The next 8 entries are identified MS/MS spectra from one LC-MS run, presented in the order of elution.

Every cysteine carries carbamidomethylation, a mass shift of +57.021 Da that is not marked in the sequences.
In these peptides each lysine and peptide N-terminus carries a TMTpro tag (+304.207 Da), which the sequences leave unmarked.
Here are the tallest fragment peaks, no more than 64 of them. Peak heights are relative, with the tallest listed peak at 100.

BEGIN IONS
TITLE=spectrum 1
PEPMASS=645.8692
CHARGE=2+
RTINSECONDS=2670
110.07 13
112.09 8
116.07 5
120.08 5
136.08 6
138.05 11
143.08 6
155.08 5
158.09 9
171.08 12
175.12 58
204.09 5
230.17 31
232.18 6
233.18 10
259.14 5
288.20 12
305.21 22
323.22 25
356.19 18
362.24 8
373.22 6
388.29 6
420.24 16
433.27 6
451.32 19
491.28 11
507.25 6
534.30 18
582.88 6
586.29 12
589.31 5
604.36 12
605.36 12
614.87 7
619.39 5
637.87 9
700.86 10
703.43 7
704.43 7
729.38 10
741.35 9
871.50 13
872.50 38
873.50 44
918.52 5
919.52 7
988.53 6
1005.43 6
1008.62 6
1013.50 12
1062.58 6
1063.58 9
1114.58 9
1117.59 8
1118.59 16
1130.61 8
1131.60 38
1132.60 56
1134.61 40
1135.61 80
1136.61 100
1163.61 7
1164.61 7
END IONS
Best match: DALVSQPTR
Conf.: almost certain, 98%
Close rivals: none
Elemental formula: C49[13C]7H96N14[15N]2O18 | Precursor error: -2.0 ppm | Share of listed intensity explained: 19% | Species: Homo sapiens
Fragment matches: 112.09 [imm. R-NH3]; 158.09 [y1-NH3+]; 175.12 [y1+]; 259.14 [y2-NH3+]; 305.21 [intact tag]; 356.19 [y3-NH3+]; 373.22 [y3+]; 420.24 [b1+]; 491.28 [b2+]; 604.36 [b3+]; 703.43 [b4+]; 871.50 [y8+]; 918.52 [b6+]

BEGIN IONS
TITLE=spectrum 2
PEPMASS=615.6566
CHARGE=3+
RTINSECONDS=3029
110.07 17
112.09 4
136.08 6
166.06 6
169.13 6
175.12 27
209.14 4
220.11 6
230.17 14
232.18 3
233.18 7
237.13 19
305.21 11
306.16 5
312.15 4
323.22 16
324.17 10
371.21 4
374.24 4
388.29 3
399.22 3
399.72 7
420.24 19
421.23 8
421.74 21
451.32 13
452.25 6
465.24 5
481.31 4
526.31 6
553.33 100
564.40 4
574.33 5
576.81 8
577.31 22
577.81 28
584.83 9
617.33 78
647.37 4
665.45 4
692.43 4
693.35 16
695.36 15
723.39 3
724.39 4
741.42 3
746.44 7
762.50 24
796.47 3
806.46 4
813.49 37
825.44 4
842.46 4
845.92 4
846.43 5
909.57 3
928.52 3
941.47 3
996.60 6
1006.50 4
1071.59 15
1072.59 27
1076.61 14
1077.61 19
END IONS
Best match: CLDPVDTPNPTRR
Conf.: highly likely, 90%
Close rivals: none
Elemental formula: C71[13C]7H130N22[15N]2O25S | Precursor error: -3.0 ppm | Share of listed intensity explained: 11% | Species: Homo sapiens
Fragment matches: 112.09 [imm. R-NH3]; 175.12 [y1+]; 305.21 [intact tag]; 421.23 [y7++]; 465.24 [b1+]; 576.81 [y10++]; 693.35 [b3+]; 723.39 [y6-NH3+]

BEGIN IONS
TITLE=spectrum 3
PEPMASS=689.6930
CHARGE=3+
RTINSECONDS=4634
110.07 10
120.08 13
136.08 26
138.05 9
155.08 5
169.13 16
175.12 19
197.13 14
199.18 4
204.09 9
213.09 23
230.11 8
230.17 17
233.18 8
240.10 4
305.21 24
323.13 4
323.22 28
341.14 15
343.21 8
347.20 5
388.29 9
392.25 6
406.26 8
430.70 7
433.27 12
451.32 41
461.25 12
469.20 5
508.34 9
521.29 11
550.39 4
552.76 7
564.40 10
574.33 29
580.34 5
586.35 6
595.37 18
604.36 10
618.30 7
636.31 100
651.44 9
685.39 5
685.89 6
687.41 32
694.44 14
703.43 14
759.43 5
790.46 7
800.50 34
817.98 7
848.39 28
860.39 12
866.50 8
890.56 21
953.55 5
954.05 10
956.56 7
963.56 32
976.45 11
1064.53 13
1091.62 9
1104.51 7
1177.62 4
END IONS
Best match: SEDPDQQYLILNTAR
Conf.: almost certain, 99%
Close rivals: none
Elemental formula: C83[13C]7H144N22[15N]2O31 | Precursor error: -1.6 ppm | Share of listed intensity explained: 49% | Species: Homo sapiens
Fragment matches: 136.08 [imm. Y]; 175.12 [y1+]; 213.09 [internal-DP]; 305.21 [intact tag]; 341.14 [internal-PDQ]; 347.20 [y3+]; 392.25 [b1+]; 461.25 [y4+]; 469.20 [internal-PDQQ]; 521.29 [b2+]; 574.33 [y5+]; 618.30 [b3-H2O+]; 636.31 [b3+]; 687.41 [y6+]; 800.50 [y7+]; 848.39 [b5+]; 963.56 [y8+]; 976.45 [b6+]; 1091.62 [y9+]; 1104.51 [b7+]

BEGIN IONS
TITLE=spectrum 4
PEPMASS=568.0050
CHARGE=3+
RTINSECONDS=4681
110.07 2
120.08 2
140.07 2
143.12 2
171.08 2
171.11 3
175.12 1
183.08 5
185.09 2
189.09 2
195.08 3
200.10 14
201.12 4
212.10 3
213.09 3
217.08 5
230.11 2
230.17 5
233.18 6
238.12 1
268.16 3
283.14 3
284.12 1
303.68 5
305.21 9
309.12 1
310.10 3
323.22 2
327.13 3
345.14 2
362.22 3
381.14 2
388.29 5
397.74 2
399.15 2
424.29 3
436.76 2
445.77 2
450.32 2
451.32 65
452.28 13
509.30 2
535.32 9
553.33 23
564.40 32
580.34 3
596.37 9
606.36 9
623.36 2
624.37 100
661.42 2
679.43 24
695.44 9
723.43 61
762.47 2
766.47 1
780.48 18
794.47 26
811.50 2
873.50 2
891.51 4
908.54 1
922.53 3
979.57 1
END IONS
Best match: FTAVAQTDLK
Conf.: almost certain, 99%
Close rivals: none
Elemental formula: C65[13C]14H130N14[15N]4O22 | Precursor error: -1.6 ppm | Share of listed intensity explained: 85% | Species: Homo sapiens
Fragment matches: 120.08 [imm. F]; 143.12 [internal-AV-CO]; 171.11 [internal-AV]; 189.09 [internal-TD-CO]; 200.10 [internal-AQ]; 212.10 [internal-QT-H2O]; 217.08 [internal-TD]; 230.11 [internal-QT]; 305.21 [intact tag]; 327.13 [internal-QTD-H2O]; 345.14 [internal-QTD]; 424.29 [a1+]; 445.77 [y5-H2O++]; 451.32 [y1+]; 452.28 [b1+]; 535.32 [b2-H2O+]; 553.33 [b2+]; 564.40 [y2+]; 596.37 [a3+]; 606.36 [b3-H2O+]; 624.37 [b3+]; 661.42 [y3-H2O+]; 679.43 [y3+]; 695.44 [a4+]; 723.43 [b4+]; 762.47 [y4-H2O+]; 766.47 [a5+]; 780.48 [y4+]; 794.47 [b5+]; 891.51 [y5-NH3+]; 908.54 [y5+]; 922.53 [b6+]; 979.57 [y6+]

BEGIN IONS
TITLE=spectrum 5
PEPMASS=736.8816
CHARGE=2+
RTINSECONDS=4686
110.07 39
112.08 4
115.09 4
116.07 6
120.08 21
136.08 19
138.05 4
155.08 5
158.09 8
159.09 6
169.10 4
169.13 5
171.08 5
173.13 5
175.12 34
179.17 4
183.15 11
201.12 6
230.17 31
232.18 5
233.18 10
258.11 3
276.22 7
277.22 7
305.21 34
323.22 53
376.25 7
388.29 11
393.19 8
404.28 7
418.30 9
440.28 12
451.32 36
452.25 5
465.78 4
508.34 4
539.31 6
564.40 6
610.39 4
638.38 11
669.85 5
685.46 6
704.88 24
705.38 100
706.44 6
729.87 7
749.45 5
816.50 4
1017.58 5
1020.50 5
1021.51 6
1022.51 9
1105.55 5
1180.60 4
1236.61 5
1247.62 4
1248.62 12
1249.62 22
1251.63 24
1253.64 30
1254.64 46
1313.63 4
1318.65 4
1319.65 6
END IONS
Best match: M[Oxidation]ALLMAEMSR
Conf.: highly likely, 90%
Close rivals: none
Elemental formula: C55[13C]7H110N14[15N]2O18S3 | Precursor error: -2.4 ppm | Share of listed intensity explained: 16% | Species: Homo sapiens
Fragment matches: 158.09 [y1-NH3+]; 175.12 [y1+]; 305.21 [intact tag]; 393.19 [y3+]; 452.25 [b1+]; 685.46 [b4-CH4SO+]; 704.88 [p-CH4SO++]; 749.45 [b4+]; 816.50 [b5-CH4SO+]; 1021.51 [y9+]

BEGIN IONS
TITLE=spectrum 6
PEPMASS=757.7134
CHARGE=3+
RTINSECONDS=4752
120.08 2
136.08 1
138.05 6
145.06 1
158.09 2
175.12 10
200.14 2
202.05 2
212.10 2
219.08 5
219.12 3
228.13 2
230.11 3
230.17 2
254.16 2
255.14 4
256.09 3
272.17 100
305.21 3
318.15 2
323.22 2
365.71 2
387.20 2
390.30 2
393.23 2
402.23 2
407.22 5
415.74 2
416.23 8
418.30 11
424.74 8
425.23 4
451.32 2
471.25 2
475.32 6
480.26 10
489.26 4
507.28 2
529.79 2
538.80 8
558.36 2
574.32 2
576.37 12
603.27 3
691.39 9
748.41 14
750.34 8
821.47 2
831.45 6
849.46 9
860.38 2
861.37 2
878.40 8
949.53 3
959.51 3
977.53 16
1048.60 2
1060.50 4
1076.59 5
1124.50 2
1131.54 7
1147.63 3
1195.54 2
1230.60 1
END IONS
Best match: IGTDGTQVAM[Oxidation]VQFTDDPR
Conf.: almost certain, 99%
Close rivals: none
Elemental formula: C90[13C]7H156N24[15N]2O34S | Precursor error: +0.4 ppm | Share of listed intensity explained: 72% | Species: Homo sapiens
Fragment matches: 120.08 [imm. F]; 158.09 [y1-NH3+]; 175.12 [y1+]; 200.14 [internal-QV-CO]; 212.10 [internal-TQ-H2O]; 219.08 [internal-AM[Oxidation]]; 228.13 [internal-QV]; 230.11 [internal-TQ]; 254.16 [y2-H2O+]; 255.14 [y2-NH3+]; 272.17 [y2+]; 305.21 [intact tag]; 318.15 [internal-VAM[Oxidation]]; 387.20 [y3+]; 390.30 [a1+]; 418.30 [b1+]; 475.32 [b2+]; 558.36 [b3-H2O+]; 576.37 [b3+]; 603.27 [y5+]; 691.39 [b4+]; 748.41 [b5+]; 750.34 [y6+]; 821.47 [a6+]; 831.45 [b6-H2O+]; 849.46 [b6+]; 860.38 [y7-H2O+]; 861.37 [y7-NH3+]; 878.40 [y7+]; 959.51 [b7-H2O+]; 1048.60 [a8+]; 1060.50 [y9-CH4SO+]; 1076.59 [b8+]; 1124.50 [y9+]; 1131.54 [y10-CH4SO+]; 1147.63 [b9+]; 1195.54 [y10+]; 1230.60 [y11-CH4SO+]

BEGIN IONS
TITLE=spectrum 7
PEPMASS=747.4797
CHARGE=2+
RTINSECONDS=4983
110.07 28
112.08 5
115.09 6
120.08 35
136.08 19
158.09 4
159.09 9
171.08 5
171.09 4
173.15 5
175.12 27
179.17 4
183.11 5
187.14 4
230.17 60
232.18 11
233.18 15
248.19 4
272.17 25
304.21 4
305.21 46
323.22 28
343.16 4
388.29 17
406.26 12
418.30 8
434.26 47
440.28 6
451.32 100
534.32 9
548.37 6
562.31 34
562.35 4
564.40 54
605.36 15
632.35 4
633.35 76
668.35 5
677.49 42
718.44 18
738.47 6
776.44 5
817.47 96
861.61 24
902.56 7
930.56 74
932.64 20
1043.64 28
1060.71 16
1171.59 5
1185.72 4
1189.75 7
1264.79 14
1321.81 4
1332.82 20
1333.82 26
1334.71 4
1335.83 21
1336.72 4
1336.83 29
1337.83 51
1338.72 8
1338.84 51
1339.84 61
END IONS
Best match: EQAIALLK
Conf.: highly likely, 95%
Close rivals: none
Elemental formula: C56[13C]14H122N12[15N]4O18 | Precursor error: -1.7 ppm | Share of listed intensity explained: 50% | Species: Homo sapiens
Fragment matches: 305.21 [intact tag]; 406.26 [a1+]; 434.26 [b1+]; 451.32 [y1+]; 534.32 [a2+]; 562.31 [b2+]; 564.40 [y2+]; 605.36 [a3+]; 633.35 [b3+]; 677.49 [y3+]; 738.47 [p-H2O++]; 817.47 [b5+]; 861.61 [y5+]; 902.56 [a6+]; 930.56 [b6+]; 932.64 [y6+]; 1043.64 [b7+]; 1060.71 [y7+]

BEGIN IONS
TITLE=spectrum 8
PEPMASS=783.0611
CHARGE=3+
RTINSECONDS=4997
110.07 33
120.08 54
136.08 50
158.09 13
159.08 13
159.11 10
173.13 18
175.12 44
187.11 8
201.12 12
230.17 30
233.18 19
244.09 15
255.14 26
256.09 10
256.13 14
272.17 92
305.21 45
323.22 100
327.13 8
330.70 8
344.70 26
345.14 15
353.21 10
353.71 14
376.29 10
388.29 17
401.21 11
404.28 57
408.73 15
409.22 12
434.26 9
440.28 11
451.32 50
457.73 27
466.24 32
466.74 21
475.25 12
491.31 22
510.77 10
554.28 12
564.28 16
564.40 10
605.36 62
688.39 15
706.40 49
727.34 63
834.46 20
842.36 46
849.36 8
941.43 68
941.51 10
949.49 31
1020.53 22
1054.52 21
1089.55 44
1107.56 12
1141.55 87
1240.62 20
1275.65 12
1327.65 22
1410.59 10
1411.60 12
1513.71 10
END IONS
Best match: VSNTQDASVSIVDYYEPR
Conf.: almost certain, 99%
Close rivals: none
Elemental formula: C96[13C]7H160N24[15N]2O36 | Precursor error: -2.1 ppm | Share of listed intensity explained: 65% | Species: Homo sapiens
Fragment matches: 136.08 [imm. Y]; 158.09 [y1-NH3+]; 159.08 [internal-AS]; 159.11 [internal-SV-CO]; 173.13 [internal-SI-CO]; 175.12 [y1+]; 187.11 [internal-SV]; 201.12 [internal-SI]; 244.09 [internal-QD]; 255.14 [y2-NH3+]; 272.17 [y2+]; 305.21 [intact tag]; 327.13 [internal-YY]; 345.14 [internal-TQD]; 376.29 [a1+]; 401.21 [y3+]; 404.28 [b1+]; 491.31 [b2+]; 564.28 [y4+]; 605.36 [b3+]; 688.39 [b4-H2O+]; 706.40 [b4+]; 727.34 [y5+]; 834.46 [b5+]; 842.36 [y6+]; 941.43 [y7+]; 949.49 [b6+]; 1020.53 [b7+]; 1054.52 [y8+]; 1089.55 [b8-H2O+]; 1107.56 [b8+]; 1141.55 [y9+]; 1240.62 [y10+]; 1275.65 [b10-H2O+]; 1327.65 [y11+]; 1513.71 [y13+]

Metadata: The sample was prepared from Homo sapiens. The digest was prepared with trypsin. Instrument: Orbitrap Exploris 480; fragmentation: HCD.